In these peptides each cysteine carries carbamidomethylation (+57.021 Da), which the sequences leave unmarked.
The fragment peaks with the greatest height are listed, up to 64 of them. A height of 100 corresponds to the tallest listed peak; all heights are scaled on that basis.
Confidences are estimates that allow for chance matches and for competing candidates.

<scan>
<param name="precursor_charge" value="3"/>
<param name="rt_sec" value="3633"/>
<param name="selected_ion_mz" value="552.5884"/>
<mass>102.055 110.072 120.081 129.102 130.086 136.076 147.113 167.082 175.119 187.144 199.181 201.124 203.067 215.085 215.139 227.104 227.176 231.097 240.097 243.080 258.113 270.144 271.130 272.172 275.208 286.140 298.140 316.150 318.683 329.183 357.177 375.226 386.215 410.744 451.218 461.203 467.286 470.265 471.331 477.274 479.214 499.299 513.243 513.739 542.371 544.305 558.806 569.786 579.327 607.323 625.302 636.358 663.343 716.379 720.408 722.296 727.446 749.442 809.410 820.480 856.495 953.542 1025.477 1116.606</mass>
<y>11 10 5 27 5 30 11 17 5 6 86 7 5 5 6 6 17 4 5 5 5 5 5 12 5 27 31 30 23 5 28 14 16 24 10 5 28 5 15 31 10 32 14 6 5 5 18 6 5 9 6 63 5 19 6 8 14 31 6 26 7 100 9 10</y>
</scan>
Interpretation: EMEQISEEEEKFK
Probability correct: 90%
Also possible: none in contention
PTMs: none
Calculated monoisotopic mass: 1654.7396 Da
Mass error: +2.3 ppm
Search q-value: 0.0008
Source protein: Harmonin (Ush1c, Q9ES64)
Location: 359-371
Order taken from the database: E1-Q4, S6-E7, E8-F12
Fragment matches: 102.06 -> a1, 120.08 -> imm. F, 129.10 -> y1-H2O, 130.09 -> y1-NH3, 147.11 -> y1, 243.08 -> b2-H2O, 513.24 -> y8^2, 569.79 -> y9^2, 625.30 -> y10-NH3^2, 809.41 -> y6, 1025.48 -> y8

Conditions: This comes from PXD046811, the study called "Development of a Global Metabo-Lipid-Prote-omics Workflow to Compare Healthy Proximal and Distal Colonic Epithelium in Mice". Taxon: Mus musculus. Sample details: genotype: wild type; health: healthy. Peptides were generated by digestion with trypsin. Acquisition: HCD on Q Exactive HF-X.